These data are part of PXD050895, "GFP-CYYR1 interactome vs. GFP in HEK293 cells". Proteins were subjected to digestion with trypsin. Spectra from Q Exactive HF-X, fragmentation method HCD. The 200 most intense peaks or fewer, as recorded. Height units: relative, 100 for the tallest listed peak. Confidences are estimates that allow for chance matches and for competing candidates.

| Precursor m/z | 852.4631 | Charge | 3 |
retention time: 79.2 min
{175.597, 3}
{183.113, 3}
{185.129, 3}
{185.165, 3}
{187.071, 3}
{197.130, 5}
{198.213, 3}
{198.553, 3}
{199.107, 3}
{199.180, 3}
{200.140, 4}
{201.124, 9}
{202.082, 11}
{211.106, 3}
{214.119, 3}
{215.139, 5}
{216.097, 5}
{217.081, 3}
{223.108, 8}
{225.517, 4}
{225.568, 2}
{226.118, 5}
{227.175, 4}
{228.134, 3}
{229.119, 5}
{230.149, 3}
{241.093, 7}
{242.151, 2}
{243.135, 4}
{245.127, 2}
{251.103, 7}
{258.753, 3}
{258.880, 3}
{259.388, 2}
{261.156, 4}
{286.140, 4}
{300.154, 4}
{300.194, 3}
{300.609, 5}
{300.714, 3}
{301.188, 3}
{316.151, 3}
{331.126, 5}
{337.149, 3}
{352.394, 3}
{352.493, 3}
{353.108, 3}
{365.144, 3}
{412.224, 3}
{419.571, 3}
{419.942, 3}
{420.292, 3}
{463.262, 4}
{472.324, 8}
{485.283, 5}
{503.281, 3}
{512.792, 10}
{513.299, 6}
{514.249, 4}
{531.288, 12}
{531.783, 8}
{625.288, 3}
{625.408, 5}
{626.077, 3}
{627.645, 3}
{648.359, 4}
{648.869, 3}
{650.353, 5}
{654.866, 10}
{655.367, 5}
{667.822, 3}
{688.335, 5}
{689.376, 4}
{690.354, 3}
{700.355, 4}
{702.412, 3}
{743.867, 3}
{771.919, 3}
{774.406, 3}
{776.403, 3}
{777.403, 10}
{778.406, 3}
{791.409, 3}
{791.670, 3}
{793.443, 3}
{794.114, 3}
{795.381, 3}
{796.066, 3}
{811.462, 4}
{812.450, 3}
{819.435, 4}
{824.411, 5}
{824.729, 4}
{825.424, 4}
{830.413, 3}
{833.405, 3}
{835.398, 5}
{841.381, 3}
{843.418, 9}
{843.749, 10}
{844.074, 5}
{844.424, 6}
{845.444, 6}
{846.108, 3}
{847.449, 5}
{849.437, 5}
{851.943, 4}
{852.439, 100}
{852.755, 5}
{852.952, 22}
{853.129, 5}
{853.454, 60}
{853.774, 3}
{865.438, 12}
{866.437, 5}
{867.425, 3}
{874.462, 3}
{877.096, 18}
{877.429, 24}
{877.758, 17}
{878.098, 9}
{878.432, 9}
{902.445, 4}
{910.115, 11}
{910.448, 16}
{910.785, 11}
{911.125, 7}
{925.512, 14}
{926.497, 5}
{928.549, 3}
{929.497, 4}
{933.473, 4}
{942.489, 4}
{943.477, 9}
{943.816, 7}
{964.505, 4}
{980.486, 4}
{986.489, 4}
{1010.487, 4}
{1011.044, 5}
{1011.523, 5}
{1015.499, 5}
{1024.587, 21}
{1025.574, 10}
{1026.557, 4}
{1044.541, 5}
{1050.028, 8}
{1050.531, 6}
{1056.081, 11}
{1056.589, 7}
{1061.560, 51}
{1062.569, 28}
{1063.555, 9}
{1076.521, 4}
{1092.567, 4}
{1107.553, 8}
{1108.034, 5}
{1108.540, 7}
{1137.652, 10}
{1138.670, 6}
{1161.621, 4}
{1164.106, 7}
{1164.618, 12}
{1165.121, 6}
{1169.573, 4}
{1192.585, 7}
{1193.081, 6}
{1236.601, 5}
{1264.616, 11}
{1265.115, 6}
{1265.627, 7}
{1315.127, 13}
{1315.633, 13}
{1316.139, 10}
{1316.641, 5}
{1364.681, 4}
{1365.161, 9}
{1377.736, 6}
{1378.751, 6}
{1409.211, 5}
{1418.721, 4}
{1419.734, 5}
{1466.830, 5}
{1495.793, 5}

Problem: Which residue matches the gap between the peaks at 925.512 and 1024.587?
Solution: Subtraction gives 99.075, which matches the residue mass of valine (V) (99.068).

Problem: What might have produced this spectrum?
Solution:
1. RLIEIGENVLNGSVPVSQFEINK, secure, 99%

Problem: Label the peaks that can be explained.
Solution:
ion	m/z
y2	261.156
y4	503.281
y5	650.353
y7	865.438
y8	964.505
y9	1061.560
y9(2+)	531.288
y13	1418.721
b5	625.408
b7	811.462
b8	925.512
b8(2+)	463.262
b9	1024.587
b9(2+)	512.792
b10	1137.652
b12(2+)	654.866
y4-H2O(2+)	243.135
y9-NH3	1044.541
b7-H2O	793.443
b13-H2O	1377.736
b13-NH3	1378.751
b13-H2O(2+)	689.376
internal EIG	300.154
b9(2+) isotope	513.299
b12(2+) isotope	655.367
y7 isotope	866.437
y9 isotope	1062.569
y13 isotope	1419.734